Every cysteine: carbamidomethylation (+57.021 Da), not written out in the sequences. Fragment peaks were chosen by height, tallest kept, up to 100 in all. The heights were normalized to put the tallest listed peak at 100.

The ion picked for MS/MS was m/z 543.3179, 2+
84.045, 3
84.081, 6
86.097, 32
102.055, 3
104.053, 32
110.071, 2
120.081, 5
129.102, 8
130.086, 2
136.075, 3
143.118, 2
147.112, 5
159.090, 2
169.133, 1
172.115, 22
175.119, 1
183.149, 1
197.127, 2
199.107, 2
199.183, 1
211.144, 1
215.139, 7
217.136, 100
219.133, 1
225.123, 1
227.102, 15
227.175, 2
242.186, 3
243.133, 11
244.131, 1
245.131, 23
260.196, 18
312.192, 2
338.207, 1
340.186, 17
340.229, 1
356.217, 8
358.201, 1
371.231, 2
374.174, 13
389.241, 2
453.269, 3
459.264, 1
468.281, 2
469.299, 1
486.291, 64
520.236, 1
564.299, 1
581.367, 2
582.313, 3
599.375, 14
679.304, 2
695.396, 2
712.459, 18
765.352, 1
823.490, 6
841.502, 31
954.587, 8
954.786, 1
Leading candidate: MLELLPEIK
How sure: 0.99
PTMs: none
Molecular formula: C50H88N10O14S
Calculated monoisotopic mass: 1084.6202 Da
Error: +0.9 ppm
Intensity explained: 88%
Cleavages seen: 8 of 8
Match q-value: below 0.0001
Protein's organism: Bacillus atrophaeus
Order not fixed by the main ion series: none
Annotation: {"217.136": "a2", "486.291": "y4", "86.097": "immonium L/I", "104.053": "immonium M", "841.502": "y7", "245.131": "b2", "260.196": "y2", "712.459": "y6", "340.186": "int LPE", "227.102": "int PE", "599.375": "y5", "374.174": "b3", "243.133": "int LE", "954.587": "y8", "356.217": "int LEL", "129.102": "y1-18", "215.139": "int LE-28", "84.081": "immonium K-17", "823.490": "y7-18", "147.112": "y1", "453.269": "int ELLP", "102.055": "immonium E", "242.186": "y2-18", "84.045": "immonium E-18", "199.107": "int PE-28", "130.086": "y1-17", "468.281": "y4-18", "581.367": "y5-18", "389.241": "y3", "371.231": "y3-18", "227.175": "int LL", "338.207": "int LEL-18", "469.299": "int LELL", "211.144": "int LP", "183.149": "int LP-28", "225.123": "int LE-18"}

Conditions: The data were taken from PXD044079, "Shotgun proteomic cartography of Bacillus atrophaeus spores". This sample is of Bacillus atrophaeus ATCC 9372 origin. Sample details: strain: ATCC 9372; material: spores; extract: SDS-PAGE single band, trypsin digest. Protease for the digest: trypsin. MS used: Q Exactive HF.